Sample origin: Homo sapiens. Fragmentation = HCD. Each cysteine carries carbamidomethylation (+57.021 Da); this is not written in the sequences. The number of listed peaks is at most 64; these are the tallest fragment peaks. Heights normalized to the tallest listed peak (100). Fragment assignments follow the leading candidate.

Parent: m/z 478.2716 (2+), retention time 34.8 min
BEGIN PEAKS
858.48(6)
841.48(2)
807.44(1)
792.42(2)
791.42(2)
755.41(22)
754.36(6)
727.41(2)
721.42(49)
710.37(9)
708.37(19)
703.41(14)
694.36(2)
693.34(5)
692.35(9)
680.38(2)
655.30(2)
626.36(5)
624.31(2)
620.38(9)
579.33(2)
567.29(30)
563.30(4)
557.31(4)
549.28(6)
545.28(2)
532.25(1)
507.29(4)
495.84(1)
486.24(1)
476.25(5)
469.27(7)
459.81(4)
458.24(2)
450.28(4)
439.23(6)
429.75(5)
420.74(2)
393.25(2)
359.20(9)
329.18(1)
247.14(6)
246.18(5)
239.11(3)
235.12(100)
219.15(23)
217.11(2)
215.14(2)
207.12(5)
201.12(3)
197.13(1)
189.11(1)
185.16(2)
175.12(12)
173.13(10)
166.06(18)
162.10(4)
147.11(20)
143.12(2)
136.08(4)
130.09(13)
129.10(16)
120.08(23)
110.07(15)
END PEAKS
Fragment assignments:
ion	m/z
y1+ +K	147.11
y2+ +V	246.18
y3+ +F	393.25
y4+ +N	507.29
y5+ +L	620.38
y6+ +T	721.42
y7+ +H	858.48
y7++	429.75
b2+ +PH	235.12
b5+ +TLN	563.30
b6+ +F	710.37
y1-H2O+	129.10
y1-NH3+	130.09
y6-H2O+	703.41
y7-H2O++	420.74
b2-H2O+	217.11
b5-H2O+	545.28
b6-H2O+	692.35
b6-NH3+	693.34
b7-H2O+	791.42
a2+	207.12
prec-H2O++	469.27
int(TL-H2O)	197.13
int(TL)	215.14
int(FV-CO)	219.15
int(HT)	239.11
int(FV)	247.14
int(TLN)	329.18
int(TLNF)	476.25
Imm-H	110.07
Imm-F	120.08
Suggested sequence: PHTLNFVK - 0.99
Modifications: none | Theoretical neutral mass: 954.5287 Da | Explained intensity: 65% | Backbone bonds with an ion: 7 of 7 | Neutral mass: 954.529 Da